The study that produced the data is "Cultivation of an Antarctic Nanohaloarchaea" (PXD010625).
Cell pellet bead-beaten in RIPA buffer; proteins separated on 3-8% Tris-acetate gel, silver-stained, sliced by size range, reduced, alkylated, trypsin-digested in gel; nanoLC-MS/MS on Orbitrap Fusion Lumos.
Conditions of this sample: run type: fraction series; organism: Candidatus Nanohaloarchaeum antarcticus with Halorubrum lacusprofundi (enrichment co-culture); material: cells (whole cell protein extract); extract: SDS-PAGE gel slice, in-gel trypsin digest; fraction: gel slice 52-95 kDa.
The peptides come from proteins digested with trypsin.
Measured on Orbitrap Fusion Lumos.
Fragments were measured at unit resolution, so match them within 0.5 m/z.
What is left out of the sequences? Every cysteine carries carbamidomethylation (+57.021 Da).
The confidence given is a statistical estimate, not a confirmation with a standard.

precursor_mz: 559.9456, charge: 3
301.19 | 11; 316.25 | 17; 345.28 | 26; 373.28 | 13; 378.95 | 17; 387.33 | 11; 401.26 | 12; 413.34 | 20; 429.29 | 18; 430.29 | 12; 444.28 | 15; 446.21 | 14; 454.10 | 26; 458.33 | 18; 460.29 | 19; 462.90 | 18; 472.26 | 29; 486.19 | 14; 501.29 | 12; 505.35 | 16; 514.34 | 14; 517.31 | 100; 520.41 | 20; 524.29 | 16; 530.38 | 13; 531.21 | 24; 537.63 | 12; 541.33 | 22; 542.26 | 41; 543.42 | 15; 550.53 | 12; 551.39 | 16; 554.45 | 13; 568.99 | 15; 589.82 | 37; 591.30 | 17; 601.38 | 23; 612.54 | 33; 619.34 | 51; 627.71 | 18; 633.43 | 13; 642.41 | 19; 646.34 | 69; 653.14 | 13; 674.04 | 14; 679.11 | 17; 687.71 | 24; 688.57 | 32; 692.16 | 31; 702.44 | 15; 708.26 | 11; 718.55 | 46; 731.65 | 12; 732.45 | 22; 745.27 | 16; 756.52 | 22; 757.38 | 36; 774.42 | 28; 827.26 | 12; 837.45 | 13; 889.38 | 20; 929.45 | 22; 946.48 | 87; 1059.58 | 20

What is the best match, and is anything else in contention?
VGFPAFLGDQEGDAVR
Confidence: secure, 99%
Alternatives: n/a

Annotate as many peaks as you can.
- y3, 345.28
- y4, 460.29
- y5, 517.31
- y6, 646.34
- y7, 774.42
- y8, 889.38
- y9, 946.48
- y10, 1059.58
- y10²⁺, 530.38
- b4, 401.26
- b5, 472.26
- b6, 619.34
- b7, 732.45
- y7-NH3, 757.38
- b6-H2O, 601.38
- a4, 373.28

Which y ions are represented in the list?
y3, y4, y5, y6, y7, y8, y9 and y10.

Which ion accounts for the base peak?
You are looking at y5 at m/z 517.31, which corresponds to the last 5 residues (GDAVR), charge 1+.

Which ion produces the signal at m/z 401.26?
At m/z 401.26: b4, corresponding to the first 4 residues (VGFP), charge 1+.